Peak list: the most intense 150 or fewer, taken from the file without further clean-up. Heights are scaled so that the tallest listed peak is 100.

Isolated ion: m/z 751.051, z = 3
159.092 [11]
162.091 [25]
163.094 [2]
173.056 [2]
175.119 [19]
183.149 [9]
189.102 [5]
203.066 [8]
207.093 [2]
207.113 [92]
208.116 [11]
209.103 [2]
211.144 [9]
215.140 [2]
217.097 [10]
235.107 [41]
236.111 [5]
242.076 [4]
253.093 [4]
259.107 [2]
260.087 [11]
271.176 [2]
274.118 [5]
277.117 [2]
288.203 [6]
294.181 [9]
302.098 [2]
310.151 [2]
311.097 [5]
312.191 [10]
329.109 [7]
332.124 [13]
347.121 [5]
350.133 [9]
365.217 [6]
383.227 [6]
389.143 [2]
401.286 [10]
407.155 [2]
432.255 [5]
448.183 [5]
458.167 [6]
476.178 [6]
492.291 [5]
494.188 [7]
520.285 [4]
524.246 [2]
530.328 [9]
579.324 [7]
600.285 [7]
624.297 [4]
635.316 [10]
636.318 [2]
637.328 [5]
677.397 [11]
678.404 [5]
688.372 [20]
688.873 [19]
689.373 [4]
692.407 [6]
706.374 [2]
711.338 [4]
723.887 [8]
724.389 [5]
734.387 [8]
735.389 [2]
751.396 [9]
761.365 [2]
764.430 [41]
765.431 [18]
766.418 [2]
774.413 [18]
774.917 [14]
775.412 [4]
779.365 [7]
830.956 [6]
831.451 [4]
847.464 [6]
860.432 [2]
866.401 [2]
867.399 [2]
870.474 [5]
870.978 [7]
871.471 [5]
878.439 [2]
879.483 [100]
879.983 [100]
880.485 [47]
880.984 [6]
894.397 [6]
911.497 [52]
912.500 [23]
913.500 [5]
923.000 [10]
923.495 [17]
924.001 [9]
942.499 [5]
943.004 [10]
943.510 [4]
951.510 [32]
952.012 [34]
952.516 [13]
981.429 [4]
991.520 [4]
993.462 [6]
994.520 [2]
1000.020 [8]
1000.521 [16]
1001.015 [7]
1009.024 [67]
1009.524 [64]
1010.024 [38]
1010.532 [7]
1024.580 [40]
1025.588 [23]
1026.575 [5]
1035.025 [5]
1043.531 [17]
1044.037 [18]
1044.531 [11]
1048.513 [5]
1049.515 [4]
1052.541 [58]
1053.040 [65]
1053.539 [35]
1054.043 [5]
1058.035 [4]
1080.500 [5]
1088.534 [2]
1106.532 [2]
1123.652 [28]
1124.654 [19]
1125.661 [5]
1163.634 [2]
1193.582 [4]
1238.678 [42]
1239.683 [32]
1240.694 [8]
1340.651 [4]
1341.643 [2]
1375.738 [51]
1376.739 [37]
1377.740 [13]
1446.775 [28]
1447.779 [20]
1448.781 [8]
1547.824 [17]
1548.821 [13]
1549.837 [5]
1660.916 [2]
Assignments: 175.12 (y1 +R); 288.20 (y2 +L); 401.29 (y3 +L); 530.33 (y4 +E); 677.40 (y5 +F); 764.43 (y6 +S); 911.50 (y7 +F); 1024.58 (y8 +L); 1123.65 (y9 +V); 1238.68 (y10 +D); 1375.74 (y11 +H); 688.37 (y11²⁺); 1446.78 (y12 +A); 723.89 (y12²⁺); 1547.82 (y13 +T); 774.41 (y13²⁺); 1660.92 (y14 +L); 830.96 (y14²⁺); 879.48 (y15²⁺ +P); 923.00 (y16²⁺ +S); 951.51 (y17²⁺ +G); 1009.02 (y18²⁺ +D); 1052.54 (y19²⁺ +S); 235.11 (b2 +FS); 350.13 (b3 +D); 407.16 (b4 +G); 494.19 (b5 +S); 1340.65 (b13); 271.18 (y2-NH3); 870.47 (y15-H2O²⁺); 942.50 (y17-H2O²⁺); 943.00 (y17-NH3²⁺); 1000.02 (y18-H2O²⁺); 1043.53 (y19-H2O²⁺); 217.10 (b2-H2O); 332.12 (b3-H2O); 389.14 (b4-H2O); 476.18 (b5-H2O); 207.11 (a2); 173.06 (internal DG); 183.15 (internal PL-CO); 203.07 (internal SD); 209.10 (internal AH); 211.14 (internal PL); 215.14 (internal LT); 242.08 (internal SDG-H2O); 253.09 (internal HD); 259.11 (internal FE-H2O); 260.09 (internal SDG); 277.12 (internal FE); 294.18 (internal PLT-H2O); 310.15 (internal TAH); 312.19 (internal PLT); 347.12 (internal SDGS); 383.23 (internal PLTA); 520.29 (internal PLTAH); 635.32 (internal PLTAHD); 208.12 (a2 isotope); 236.11 (b2 isotope); 636.32 (internal PLTAHD isotope); 678.40 (y5 isotope); 688.87 (y11²⁺ isotope); 689.37 (y11²⁺ 2nd isotope); 724.39 (y12²⁺ isotope); 765.43 (y6 isotope); 774.92 (y13²⁺ isotope); 831.45 (y14²⁺ isotope); 870.98 (y15-H2O²⁺ isotope); 879.98 (y15²⁺ isotope); 880.49 (y15²⁺ 2nd isotope); 880.98 (y15²⁺ 3rd isotope); 912.50 (y7 isotope); 913.50 (y7 2nd isotope); 923.50 (y16²⁺ isotope); 924.00 (y16²⁺ 2nd isotope); 943.51 (y17-NH3²⁺ isotope); 952.01 (y17²⁺ isotope); 952.52 (y17²⁺ 2nd isotope); 1000.52 (y18-H2O²⁺ isotope); 1001.02 (y18-H2O²⁺ 2nd isotope); 1009.52 (y18²⁺ isotope); 1010.02 (y18²⁺ 2nd isotope); 1010.53 (y18²⁺ 3rd isotope); 1025.59 (y8 isotope); 1044.04 (y19-H2O²⁺ isotope); 1044.53 (y19-H2O²⁺ 2nd isotope); 1053.04 (y19²⁺ isotope); 1053.54 (y19²⁺ 2nd isotope); 1054.04 (y19²⁺ 3rd isotope); 1124.65 (y9 isotope); 1125.66 (y9 2nd isotope); 1239.68 (y10 isotope); 1240.69 (y10 2nd isotope); 1341.64 (b13 isotope); 1376.74 (y11 isotope); 1377.74 (y11 2nd isotope); 1447.78 (y12 isotope); 1448.78 (y12 2nd isotope); 1548.82 (y13 isotope); 1549.84 (y13 2nd isotope)
Candidate: FSDGSPLTAHDVLFSFELLR - confident
Chemical formula: C104H155N25O31; Explained intensity: 88%; Species: Paracoccus denitrificans; Neutral mass: 2250.131 Da; Residues the ladder does not order: none

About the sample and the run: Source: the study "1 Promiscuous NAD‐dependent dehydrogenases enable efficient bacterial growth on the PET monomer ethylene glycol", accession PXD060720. The sample originates from Paracoccus denitrificans SD1. Experimental condition: material: cells. Cleaved with trypsin. Fragment spectra were generated by HCD and measured on Orbitrap Exploris 480.